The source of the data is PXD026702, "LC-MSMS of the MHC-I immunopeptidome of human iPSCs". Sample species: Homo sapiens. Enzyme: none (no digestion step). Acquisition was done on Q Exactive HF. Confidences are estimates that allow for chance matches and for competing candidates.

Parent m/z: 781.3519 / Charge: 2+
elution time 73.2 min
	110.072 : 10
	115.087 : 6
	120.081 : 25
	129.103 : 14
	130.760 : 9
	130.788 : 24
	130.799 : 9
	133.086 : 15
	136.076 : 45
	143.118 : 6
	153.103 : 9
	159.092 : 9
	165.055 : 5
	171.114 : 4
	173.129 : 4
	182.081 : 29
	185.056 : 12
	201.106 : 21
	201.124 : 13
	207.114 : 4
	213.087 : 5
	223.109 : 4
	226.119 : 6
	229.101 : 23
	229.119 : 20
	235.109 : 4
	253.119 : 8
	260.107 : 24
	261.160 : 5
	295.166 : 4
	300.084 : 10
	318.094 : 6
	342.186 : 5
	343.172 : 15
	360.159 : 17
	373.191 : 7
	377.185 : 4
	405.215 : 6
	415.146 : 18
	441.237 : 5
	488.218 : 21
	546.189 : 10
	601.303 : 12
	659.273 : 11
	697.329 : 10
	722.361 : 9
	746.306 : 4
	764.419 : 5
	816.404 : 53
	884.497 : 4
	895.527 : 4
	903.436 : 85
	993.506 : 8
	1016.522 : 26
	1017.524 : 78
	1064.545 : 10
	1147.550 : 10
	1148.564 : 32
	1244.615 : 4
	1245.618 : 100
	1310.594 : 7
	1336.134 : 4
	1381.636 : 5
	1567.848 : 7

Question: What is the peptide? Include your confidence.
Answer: DSDPMLSPRFYAY, very high, 99%

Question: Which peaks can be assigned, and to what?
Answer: [(120.081, "Imm-F"), (136.076, "Imm-Y"), (182.081, "y1"), (185.056, "b2-H2O"), (235.109, "y2-H2O"), (253.119, "y2"), (300.084, "b3-H2O"), (318.094, "b3"), (342.186, "internal PML"), (415.146, "b4"), (546.189, "b5"), (659.273, "b6"), (746.306, "b7"), (816.404, "y6"), (903.436, "y7"), (1016.522, "y8"), (1244.615, "y10")]

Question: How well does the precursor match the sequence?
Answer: The theoretical m/z is 781.3532, which gives an error of -1.7 ppm.

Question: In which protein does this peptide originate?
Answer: Protein FAM13A (FAM13A, O94988), residues 611 to 623.